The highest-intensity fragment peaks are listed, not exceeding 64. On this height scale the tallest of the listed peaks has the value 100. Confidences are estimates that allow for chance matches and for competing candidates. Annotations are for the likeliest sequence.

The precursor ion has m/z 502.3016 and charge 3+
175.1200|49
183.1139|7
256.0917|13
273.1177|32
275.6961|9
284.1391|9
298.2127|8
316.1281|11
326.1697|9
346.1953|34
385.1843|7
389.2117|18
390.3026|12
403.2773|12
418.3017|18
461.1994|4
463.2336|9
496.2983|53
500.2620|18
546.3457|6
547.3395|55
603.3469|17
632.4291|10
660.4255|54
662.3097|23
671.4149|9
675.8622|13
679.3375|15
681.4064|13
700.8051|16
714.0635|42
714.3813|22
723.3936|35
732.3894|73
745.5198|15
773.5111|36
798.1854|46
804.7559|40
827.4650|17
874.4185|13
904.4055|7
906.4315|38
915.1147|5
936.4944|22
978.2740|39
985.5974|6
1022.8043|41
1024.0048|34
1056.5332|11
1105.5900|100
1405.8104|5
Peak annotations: 175.1200 (y1); 389.2117 (y3); 603.3469 (y5); 732.3894 (y6); 418.3017 (b1); 547.3395 (b2); 660.4255 (b3); 773.5111 (b4); 273.1177 (y2-17); 714.3813 (y6-18); 827.4650 (y7-18); 985.5974 (b6-18); 390.3026 (a1); 632.4291 (a3); 745.5198 (a4); 496.2983 (parent-18^3+)
Putative peptide: (+304.21)-LEILETIVDR
Certainty: confident, 99%
PTMs: a TMTpro tag on the N-terminus; Share of listed intensity explained: 40%; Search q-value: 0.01

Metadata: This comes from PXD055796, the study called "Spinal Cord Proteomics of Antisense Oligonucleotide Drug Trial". Taxon: Homo sapiens. Experimental condition: run type: fraction series; material: spinal cord tissue; extract: high-pH reversed-phase peptide fraction; fraction: 86. Protease used: trypsin. Peptides were fragmented with HCD and the spectra were recorded on Orbitrap Astral.